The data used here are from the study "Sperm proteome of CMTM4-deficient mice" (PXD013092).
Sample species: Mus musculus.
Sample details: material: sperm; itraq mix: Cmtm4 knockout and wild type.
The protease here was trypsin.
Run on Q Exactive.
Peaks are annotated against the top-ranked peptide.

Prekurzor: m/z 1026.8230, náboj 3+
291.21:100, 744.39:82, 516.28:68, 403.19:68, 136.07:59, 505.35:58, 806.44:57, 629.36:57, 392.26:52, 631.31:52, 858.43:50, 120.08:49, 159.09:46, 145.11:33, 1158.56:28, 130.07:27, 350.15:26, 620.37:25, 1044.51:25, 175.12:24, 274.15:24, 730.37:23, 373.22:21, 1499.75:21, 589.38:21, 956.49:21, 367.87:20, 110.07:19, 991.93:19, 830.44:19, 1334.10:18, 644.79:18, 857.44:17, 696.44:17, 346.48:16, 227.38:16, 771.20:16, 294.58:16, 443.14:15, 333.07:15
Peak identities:
* 120.08 = immonium F
* 136.07 = immonium Y
* 145.11 = cleaved tag
* 159.09 = immonium W
* 274.15 = b1
* 291.21 = y1
* 392.26 = y2
* 403.19 = b2
* 505.35 = y3
* 516.28 = b3
* 620.37 = y4
* 629.36 = b4
* 744.39 = b5
* 806.44 = y6
* 830.44 = a6
* 858.43 = b6
* 1044.51 = b7
* 1158.56 = b8
Peptide: (itraq4)-EEILDNWNM(ox)FVGSQATNYGEDLTK(itraq4) (near certain, 99%)
Mods: an iTRAQ 4-plex tag on the N-terminus, oxidation on M9 and an iTRAQ 4-plex tag on K24
Monoisotopic mass: 3077.4532 Da
Bond coverage: 13 of 23
Species: Mus musculus
Neutral mass: 3077.447 Da
Order not fixed by the main ion series: M9-Y18, G19-E20